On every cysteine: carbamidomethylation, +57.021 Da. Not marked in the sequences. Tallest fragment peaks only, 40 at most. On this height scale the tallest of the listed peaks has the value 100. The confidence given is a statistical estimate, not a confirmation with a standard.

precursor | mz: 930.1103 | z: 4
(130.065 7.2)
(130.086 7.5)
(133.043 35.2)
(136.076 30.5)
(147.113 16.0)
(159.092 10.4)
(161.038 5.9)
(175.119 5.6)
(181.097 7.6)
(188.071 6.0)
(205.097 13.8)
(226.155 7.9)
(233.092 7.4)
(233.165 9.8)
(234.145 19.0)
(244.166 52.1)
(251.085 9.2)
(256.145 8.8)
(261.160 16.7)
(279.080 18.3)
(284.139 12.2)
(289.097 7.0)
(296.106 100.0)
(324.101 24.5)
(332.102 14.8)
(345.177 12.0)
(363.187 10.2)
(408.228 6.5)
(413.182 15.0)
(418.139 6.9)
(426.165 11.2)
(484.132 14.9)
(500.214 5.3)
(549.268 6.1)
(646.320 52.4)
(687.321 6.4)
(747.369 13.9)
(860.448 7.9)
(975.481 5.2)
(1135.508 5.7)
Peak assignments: {"y1 +K": 147.113, "y2 +S": 234.145, "y3 +E": 363.187, "y4 +W": 549.268, "y5 +P": 646.320, "y6 +T": 747.369, "y7 +I": 860.448, "y8 +D": 975.481, "y9 +C": 1135.508, "b2 +CY": 324.101, "b3 +C": 484.132, "y1-NH3": 130.086, "y3-H2O": 345.177, "a1": 133.043, "a2": 296.106, "internal PW-CO": 256.145, "internal PW": 284.139, "internal QC": 289.097, "internal CGN": 332.102, "internal PWE": 413.182, "internal CEAG": 418.139, "internal PWES": 500.214, "imm(Y)": 136.076, "imm(W)": 159.092}
First choice: CYCGNCYCEAGWHGDKCEFQCDITPWESK
ID confidence: probable, 90%
Matched intensity: 70%; Bonds covered: 11 of 28; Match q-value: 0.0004; Organism: Equus caballus; Measured neutral mass: 3716.412 Da; Stretches of unproven order: C1-Y2, G4-Q20

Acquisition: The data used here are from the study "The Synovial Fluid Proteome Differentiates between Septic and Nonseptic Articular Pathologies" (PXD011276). Organism(s): Equus caballus. Recorded for this sample: material: synovial fluid; health: osteochondrosis; extract: ProteoMiner low-abundance protein enrichment, on-bead tryptic digest. Enzyme: trypsin. MS instrument: Q Exactive.